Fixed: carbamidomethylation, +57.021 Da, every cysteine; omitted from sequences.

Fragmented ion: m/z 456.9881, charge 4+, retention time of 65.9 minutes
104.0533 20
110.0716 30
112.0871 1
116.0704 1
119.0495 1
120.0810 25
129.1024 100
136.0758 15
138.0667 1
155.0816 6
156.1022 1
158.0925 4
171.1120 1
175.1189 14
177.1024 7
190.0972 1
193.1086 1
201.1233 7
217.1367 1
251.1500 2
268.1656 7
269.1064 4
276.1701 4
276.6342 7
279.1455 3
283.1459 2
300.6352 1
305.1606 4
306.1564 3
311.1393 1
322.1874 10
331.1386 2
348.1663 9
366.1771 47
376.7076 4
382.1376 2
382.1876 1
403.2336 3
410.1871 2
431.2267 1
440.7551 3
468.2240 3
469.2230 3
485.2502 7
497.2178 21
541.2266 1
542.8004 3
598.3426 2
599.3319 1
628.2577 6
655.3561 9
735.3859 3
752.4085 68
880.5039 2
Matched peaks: 175.12 y(1), 322.19 y(2), 485.25 y(3), 655.36 y(5), 752.41 y(6), 376.71 y(6)++, 880.50 y(7), 440.76 y(7)++, 542.80 y(9)++, 366.18 b(3), 497.22 b(4), 628.26 b(5), 158.09 y(1)-NH3, 305.16 y(2)-NH3, 468.22 y(3)-NH3, 735.39 y(6)-NH3, 348.17 b(3)-H2O, 201.12 a(2), 469.22 a(4), 155.08 PG internal, 171.11 LG internal, 251.15 IH internal, 268.17 PGL internal, 269.11 HM internal, 276.17 FK internal, 283.15 YF-CO internal, 311.14 YF internal, 382.19 IHM internal, 431.23 PGLY internal, 104.05 imm. M, 110.07 imm. H, 112.09 imm. R-NH3, 120.08 imm. F, 136.08 imm. Y
Ranking: {"DIHMMLGFKPGLYFR": 0.99}
Modified residues: none; Monoisotopic mass: 1823.9215 Da; Mass error: +1.0 ppm; Explained intensity: 71%; Species: Mus musculus; Precursor neutral mass: 1823.923 Da

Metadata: The material is from Mus musculus. Sample conditions: strain: C57BL/6J; material: hippocampus; time: 7 days after status epilepticus induction. Proteins were digested with trypsin. The peptides were measured on Q Exactive.